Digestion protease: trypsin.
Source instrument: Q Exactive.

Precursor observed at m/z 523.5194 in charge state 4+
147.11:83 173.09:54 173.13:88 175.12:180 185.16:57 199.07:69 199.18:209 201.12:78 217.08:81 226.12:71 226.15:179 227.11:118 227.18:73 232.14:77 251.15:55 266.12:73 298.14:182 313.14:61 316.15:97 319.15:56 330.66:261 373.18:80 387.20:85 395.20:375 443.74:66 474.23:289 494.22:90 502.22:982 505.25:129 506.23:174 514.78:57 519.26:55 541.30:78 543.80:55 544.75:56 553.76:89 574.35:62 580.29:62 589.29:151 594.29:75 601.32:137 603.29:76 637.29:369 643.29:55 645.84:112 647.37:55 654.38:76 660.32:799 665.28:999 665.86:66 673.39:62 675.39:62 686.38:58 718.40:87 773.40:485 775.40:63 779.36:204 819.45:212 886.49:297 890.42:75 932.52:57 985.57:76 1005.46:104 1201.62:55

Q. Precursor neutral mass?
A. Evaluating 4 × (m/z − 1.00728) gives 2090.048 Da.

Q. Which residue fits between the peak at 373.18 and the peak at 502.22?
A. Gap of 129.04 observed, consistent with residue mass 129.04 for glutamate (E).

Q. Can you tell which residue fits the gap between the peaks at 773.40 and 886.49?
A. Difference 113.09, in line with leucine or isoleucine (L/I) (residue mass 113.08).

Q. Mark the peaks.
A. 175.12 is y1 +R, 232.14 is y2 +G, 395.20 is y3 +Y, 660.32 is y5 +HQ, 330.66 is y5^2, 773.40 is y6 +L, 387.20 is y6^2, 886.49 is y7 +I, 443.74 is y7^2, 985.57 is y8 +V, 543.80 is y9^2 +T, 1201.62 is y10 +D, 601.32 is y10^2, 373.18 is b3 +SRE, 502.22 is b4 +E, 665.28 is b5 +Y, 890.42 is b7 +PK, 1005.46 is b8 +D, 553.76 is b9^2 +T, 603.29 is b10^2 +V, 505.25 is y4-H2O, 506.23 is y4-NH3, 643.29 is y5-NH3, 227.11 is b2-NH3, 494.22 is b8-H2O^2, 544.75 is b9-H2O^2, 594.29 is b10-H2O^2, 474.23 is a4, 637.29 is a5, 519.26 is precursor-NH3^4, 173.13 is internal TV-CO, 199.07 is internal DT-H2O, 199.18 is internal IL-CO, 201.12 is internal TV, 217.08 is internal DT, 226.15 is internal PK, 227.18 is internal IL, 251.15 is internal LH, 266.12 is internal HQ, 298.14 is internal DTV-H2O, 316.15 is internal DTV, 541.30 is internal PKDTV, 654.38 is internal PKDTVI

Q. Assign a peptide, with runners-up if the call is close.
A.
- SREEYPKDTVILHQYGR (prob. 99%)

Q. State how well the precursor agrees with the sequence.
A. Theoretical m/z 523.5209; mass error -2.9 ppm.